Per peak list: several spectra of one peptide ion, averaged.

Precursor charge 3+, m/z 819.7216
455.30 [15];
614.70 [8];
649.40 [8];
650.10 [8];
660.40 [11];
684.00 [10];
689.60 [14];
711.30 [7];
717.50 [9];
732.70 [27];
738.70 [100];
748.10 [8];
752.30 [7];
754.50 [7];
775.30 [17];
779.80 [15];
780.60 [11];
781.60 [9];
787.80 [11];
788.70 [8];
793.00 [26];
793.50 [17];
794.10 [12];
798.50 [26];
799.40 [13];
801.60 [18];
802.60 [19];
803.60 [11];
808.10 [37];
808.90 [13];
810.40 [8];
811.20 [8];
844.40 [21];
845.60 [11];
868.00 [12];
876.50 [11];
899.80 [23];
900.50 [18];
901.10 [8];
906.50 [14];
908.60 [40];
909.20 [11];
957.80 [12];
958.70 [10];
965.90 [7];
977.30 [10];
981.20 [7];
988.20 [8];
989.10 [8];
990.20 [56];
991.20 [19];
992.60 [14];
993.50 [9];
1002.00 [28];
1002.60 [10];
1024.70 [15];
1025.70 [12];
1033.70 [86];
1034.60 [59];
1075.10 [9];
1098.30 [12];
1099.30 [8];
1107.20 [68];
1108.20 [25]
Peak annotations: y19^3 or b19^3 at 738.70, y18^2 at 1033.70, y19^2 at 1107.20, y17^2 at 990.20, y16^2 at 908.60, b17^2 at 1002.00, y15^2 at 844.40, y7 at 793.50, y4 at 455.30, y8 at 906.50, y12^2 at 650.10, y11^2 at 614.70, y17-18^2 at 981.20, b6-18 at 752.30
Candidate: DEFSYQEM[Oxidation]IAHLALNSHPNPK (99%)
PTMs: oxidation on M8
Elemental formula: C108H161N29O35S
Explained intensity: 40%
Backbone bonds with an ion: 10 of 20

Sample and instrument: Species sampled: Schizosaccharomyces pombe. For these spectra the fragmentation method was CID. Low-resolution MS/MS; allow 0.5 m/z on fragment masses.